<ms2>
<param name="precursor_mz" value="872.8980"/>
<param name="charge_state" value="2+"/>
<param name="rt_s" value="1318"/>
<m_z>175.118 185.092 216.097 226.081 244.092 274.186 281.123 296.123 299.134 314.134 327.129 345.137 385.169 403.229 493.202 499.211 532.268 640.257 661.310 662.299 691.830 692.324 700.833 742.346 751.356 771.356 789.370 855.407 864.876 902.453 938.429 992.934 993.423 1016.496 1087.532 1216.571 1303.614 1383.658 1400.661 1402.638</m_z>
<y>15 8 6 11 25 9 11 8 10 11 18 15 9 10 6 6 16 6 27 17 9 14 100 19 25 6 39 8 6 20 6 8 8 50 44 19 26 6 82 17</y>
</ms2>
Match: ENTPSEANLQEEEVR
P(correct): 99%
Mods: none
Calculated mass: 1743.7911 Da
Precursor error: -5.5 ppm
Explained intensity: 86%
Protein: RNA-binding protein with multiple splicing (RBPMS, Q93062)
Protein positions: 10-24
Species: Homo sapiens
Observed mass: 1743.781 Da
Identified fragments: {"175.118": "y1", "274.186": "y2", "403.229": "y3", "532.268": "y4", "661.310": "y5", "789.370": "y6", "902.453": "y7", "1016.496": "y8", "1087.532": "y9", "1216.571": "y10", "1303.614": "y11", "1400.661": "y12", "700.833": "y12++", "751.356": "y13++", "244.092": "b2", "345.137": "b3", "771.356": "y6-H2O", "691.830": "y12-H2O++", "692.324": "y12-NH3++", "742.346": "y13-H2O++", "226.081": "b2-H2O", "327.129": "b3-H2O", "640.257": "b6-H2O", "216.097": "a2", "185.092": "internal-PS", "296.123": "internal-PSE-H2O", "314.134": "internal-PSE", "385.169": "internal-PSEA", "499.211": "internal-PSEAN"}

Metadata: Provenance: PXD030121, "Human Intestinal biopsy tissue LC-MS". The material is from Homo sapiens. Conditions of this sample: material: colon biopsy tissue; clinical group: severe ulcerative colitis; treatment: none (no infliximab history). Protease used: trypsin. Mass spectrometer Orbitrap Exploris 480, fragmentation HCD.